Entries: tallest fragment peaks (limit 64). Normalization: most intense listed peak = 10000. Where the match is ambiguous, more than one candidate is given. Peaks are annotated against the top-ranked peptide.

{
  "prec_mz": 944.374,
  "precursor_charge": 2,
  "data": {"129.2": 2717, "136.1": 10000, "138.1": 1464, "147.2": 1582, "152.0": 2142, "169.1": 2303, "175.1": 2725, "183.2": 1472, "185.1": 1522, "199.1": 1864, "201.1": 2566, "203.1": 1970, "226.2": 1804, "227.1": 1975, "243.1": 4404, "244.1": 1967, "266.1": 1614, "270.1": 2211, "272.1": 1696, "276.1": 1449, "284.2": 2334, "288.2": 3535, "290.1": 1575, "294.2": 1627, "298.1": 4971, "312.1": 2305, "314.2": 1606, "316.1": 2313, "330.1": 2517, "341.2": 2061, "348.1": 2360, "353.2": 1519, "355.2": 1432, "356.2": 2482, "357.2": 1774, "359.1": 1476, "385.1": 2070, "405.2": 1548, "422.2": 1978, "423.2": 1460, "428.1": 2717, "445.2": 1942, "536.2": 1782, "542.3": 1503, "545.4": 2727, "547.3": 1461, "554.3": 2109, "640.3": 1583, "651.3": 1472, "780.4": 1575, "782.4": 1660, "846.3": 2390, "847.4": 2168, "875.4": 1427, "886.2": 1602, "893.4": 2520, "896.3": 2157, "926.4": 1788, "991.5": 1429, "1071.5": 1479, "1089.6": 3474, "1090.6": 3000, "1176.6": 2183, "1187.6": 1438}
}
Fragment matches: [(147.2, "y1"), (284.2, "y2"), (1089.6, "y8"), (545.4, "y8²⁺"), (203.1, "b2"), (316.1, "b3"), (445.2, "b4"), (129.2, "y1-H2O"), (266.1, "y2-H2O"), (353.2, "y3-H3PO4"), (991.5, "y8-H3PO4"), (1187.6, "y10-H3PO4"), (185.1, "b2-H2O"), (298.1, "b3-H2O"), (175.1, "a2"), (288.2, "a3"), (1090.6, "y8 isotope")]
Top candidate: DSLEASPVLEDNS[+79.9663]S[+79.9663]HK (prob. 90%); or DSLEAS[+79.9663]PVLEDNSS[+79.9663]HK (prob. 5%)
Too few site-determining ions to place the modification firmly.
Modified residues: phosphorylation on S13 and phosphorylation on S14
Elemental formula: C71H116N20O36P2
Intensity explained: 29%
Backbone bonds with an ion: 6 of 15
Protein match: Ankyrin-2 (Ank2, Q8C8R3)
Position in protein: 2394-2409
Stretches of unproven order: D1-S2, A5-V8, L9-S14

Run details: Material from Mus musculus was analysed. The instrument in this experiment was Orbitrap Fusion Lumos. The fragment scans are low resolution (about ±0.5 m/z).